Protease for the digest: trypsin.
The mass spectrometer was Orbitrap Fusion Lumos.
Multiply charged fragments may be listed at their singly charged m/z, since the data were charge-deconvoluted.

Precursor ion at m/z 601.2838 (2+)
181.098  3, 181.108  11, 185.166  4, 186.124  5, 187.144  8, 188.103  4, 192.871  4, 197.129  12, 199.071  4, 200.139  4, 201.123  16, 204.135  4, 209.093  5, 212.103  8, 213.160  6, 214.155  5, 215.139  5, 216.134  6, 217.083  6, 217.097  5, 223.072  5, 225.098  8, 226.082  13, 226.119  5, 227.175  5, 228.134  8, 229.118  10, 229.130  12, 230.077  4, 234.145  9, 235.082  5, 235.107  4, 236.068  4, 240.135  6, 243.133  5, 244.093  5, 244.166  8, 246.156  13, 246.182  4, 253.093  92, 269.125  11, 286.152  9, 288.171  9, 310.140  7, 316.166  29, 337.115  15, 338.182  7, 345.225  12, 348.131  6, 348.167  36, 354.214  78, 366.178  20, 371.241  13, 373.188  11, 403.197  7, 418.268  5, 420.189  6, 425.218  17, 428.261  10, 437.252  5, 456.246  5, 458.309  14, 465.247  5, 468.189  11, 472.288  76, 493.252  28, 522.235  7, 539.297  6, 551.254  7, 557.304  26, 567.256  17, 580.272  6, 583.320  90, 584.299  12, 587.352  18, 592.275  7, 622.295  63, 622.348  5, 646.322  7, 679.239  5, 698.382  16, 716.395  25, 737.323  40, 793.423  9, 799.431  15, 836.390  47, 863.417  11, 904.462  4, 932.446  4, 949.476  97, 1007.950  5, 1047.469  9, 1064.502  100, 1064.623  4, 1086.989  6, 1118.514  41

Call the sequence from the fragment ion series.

Converting the precursor at m/z 601.2838 (2+) to neutral mass gives 1200.553 Da.

y ladder (C-terminus first), start = water + proton (19.018):
y? 493.252: +474.234 = residues left unassigned
y? 622.295: +129.043 = E
y? 737.323: +115.028 = D
y? 836.390: +99.067 = V
y? 949.476: +113.086 = L/I
y? 1064.502: +115.026 = D
Intact peptide (MH+) less the final y ion: 137.06 = H

b ladder, read from the N-terminal end, beginning with a proton (1.007):
b2 253.093: +252.086 = a gap that could be D + H
b3 366.178: +113.085 = L/I
b4 465.247: +99.069 = V
b5 580.272: +115.025 = D

The steps fix HDLVDE<gap 474.234>, where a mass stands for residues that they leave open. L is written for L/I.

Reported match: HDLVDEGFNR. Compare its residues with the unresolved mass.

- GFNR: calculated 474.234, observed 474.234
The peptide's calculated mass is 1200.552 Da.

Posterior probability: 99%
Assigned peaks:
y9	1064.502
y8	949.476
b2	253.093
y5	622.295
y7	836.390
y6	737.323
b3-H2O	348.167
y4	493.252
b3	366.178
y9-NH3	1047.469
a2	225.098
a3	338.182
prec-H2O++	592.275
b5	580.272
b4	465.247
a4	437.252
b2-H2O	235.082
y8-NH3	932.446